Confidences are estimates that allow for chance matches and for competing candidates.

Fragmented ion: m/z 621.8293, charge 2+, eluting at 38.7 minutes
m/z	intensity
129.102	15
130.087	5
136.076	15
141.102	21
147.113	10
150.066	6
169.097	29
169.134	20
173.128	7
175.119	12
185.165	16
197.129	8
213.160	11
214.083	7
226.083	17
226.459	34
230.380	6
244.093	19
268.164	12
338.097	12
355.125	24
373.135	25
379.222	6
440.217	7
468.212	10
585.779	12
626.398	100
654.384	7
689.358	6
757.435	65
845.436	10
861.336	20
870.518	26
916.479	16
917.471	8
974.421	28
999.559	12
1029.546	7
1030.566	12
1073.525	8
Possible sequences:
#1 ENEIMPIQIR (confidence 0.99)
Formula: C53H91N15O17S; Monoisotopic mass: 1241.6438 Da; Error: +0.2 ppm; Explained intensity: 46%; Measured neutral mass: 1241.644 Da
Fragment ions: y(1) at 175.119 | y(5) at 626.398 | y(6) at 757.435 | y(6)²⁺ at 379.222 | y(7) at 870.518 | y(8) at 999.559 | b(2) at 244.093 | b(3) at 373.135 | b(2)-H2O at 226.083 | b(3)-H2O at 355.125 | b(4)-H2O at 468.212

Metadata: Sample conditions: organism: Mycobacterium smegmatis; material: cell lysate immunoprecipitate; treatment: anti-FLAG pull-down; time: 12 h growth. The peptides come from proteins digested with trypsin. How were the spectra acquired? On orbitrap, using HCD.